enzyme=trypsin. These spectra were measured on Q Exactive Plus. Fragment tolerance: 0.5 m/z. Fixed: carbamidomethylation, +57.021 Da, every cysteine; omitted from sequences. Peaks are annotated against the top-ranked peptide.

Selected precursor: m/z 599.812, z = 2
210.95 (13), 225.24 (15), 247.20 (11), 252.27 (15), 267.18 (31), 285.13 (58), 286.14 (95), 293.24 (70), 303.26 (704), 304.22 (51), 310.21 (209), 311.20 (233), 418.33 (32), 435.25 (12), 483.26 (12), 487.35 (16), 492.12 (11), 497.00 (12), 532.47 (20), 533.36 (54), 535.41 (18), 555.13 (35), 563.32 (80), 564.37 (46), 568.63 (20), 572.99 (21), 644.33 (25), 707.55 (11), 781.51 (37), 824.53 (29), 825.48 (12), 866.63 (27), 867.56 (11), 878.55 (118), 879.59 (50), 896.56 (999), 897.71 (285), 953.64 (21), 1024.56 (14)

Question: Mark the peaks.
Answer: {"y2": 303.26, "y3": 418.33, "y5": 644.33, "b7": 781.51, "b8": 896.56, "b9": 1024.56, "y2-NH3": 286.14, "y8-NH3": 953.64, "b8-H2O": 878.55, "b8 iso1": 897.71}

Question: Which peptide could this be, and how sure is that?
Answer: (+42.01)-SVIGRPEDQR
ID confidence: 0.90

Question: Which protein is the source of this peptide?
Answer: Large ribosomal subunit protein uL30 (rpmD, P19947), residues 11 to 20.